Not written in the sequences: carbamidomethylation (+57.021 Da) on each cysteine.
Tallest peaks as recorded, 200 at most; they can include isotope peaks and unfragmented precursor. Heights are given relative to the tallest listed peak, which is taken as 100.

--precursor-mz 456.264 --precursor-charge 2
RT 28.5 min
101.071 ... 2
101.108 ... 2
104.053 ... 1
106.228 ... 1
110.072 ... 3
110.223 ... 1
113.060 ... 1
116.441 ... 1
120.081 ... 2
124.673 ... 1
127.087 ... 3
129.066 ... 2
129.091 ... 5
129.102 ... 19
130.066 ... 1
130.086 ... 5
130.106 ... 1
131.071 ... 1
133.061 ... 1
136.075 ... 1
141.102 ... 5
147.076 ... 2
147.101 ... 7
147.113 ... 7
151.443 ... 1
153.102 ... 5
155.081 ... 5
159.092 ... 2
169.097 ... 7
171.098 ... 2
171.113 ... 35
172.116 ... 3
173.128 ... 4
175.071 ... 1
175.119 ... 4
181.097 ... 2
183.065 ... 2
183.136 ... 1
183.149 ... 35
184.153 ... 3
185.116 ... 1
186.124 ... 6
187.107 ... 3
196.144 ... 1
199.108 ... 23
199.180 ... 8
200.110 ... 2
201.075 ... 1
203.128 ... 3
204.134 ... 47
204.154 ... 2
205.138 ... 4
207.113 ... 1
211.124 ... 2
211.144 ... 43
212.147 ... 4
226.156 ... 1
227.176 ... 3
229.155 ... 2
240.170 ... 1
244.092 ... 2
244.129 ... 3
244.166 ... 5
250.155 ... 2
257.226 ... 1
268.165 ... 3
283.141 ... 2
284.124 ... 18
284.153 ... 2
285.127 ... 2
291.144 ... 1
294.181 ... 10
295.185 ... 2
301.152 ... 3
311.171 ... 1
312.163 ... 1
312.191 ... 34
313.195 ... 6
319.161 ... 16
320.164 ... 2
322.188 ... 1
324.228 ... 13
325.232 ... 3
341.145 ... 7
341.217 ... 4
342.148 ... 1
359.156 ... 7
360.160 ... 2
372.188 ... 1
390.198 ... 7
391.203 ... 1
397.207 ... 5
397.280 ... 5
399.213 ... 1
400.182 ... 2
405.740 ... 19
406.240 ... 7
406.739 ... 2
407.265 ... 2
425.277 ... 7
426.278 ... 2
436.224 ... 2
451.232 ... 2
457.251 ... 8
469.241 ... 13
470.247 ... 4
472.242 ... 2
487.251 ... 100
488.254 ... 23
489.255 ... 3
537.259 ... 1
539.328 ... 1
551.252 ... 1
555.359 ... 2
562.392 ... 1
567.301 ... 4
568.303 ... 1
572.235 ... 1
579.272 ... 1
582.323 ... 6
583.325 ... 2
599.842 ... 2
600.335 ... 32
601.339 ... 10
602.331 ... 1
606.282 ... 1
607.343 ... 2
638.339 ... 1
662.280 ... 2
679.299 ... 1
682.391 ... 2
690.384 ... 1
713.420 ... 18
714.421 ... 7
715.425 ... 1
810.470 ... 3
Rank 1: TPLLPADGK
Certainty: 0.99
Modifications: none; Monoisotopic mass: 910.5124 Da; Bonds covered: 8 of 8; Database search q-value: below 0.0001; Source protein: SAM domain-containing protein (CHLRE_16g687966v5, A0A2K3CW66); Location: 75-83; Taxon: Chlamydomonas reinhardtii; Measured neutral mass: 910.513 Da; Order not shown by the fragments: none
Interpreted peaks: 487.251 y5, 204.134 y2, 211.144 internal PL, 171.113 a2, 183.149 internal PL-CO, 312.191 b3, 600.335 y6, 199.108 b2, 488.254 y5 iso1, 405.740 y8++, 129.102 y1-H2O, 284.124 internal PAD, 713.420 y7, 319.161 y3, 324.228 internal PLL, 469.241 y5-H2O, 601.339 y6 iso1, 294.181 b3-H2O, 199.180 internal LL-CO, 147.113 y1, 169.097 internal PA, 341.145 internal PADG, 714.421 y7 iso1, 406.240 y8++ iso1, 390.198 y4, 425.277 b4, 186.124 y2-H2O, 582.323 y6-H2O, 313.195 b3 iso1, 397.207 internal LPAD, 130.086 y1-NH3, 397.280 a4, 141.102 internal PA-CO, 212.147 internal PL iso1, 205.138 y2 iso1, 470.247 y5-H2O iso1, 810.470 y8, 489.255 y5 iso2, 244.129 y5++, 184.153 internal PL-CO iso1, 187.107 y2-NH3, 227.176 internal LL, 325.232 internal PLL iso1, 172.116 a2 iso1, 301.152 y3-H2O, 407.265 b4-H2O, 285.127 internal PAD iso1, 607.343 internal PLLPAD, 181.097 b2-H2O, 295.185 b3-H2O iso1, 320.164 y3 iso1, 200.110 b2 iso1, 406.739 y8++ iso2, 426.278 b4 iso1, 244.092 internal ADG, 101.108 immonium K, 583.325 y6-H2O iso1, 715.425 y7 iso2, 372.188 y4-H2O, 391.203 y4 iso1, 690.384 b7-H2O, 342.148 internal PADG iso1, 130.106 y1-H2O iso1

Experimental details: The biological source of the sample is Chlamydomonas reinhardtii. Experimental condition: strain: 21gr (CC-1690, mt+); genotype: wild type; material: cilia. The peptides result from digestion with trypsin. MS/MS on Q Exactive HF, fragmentation by HCD.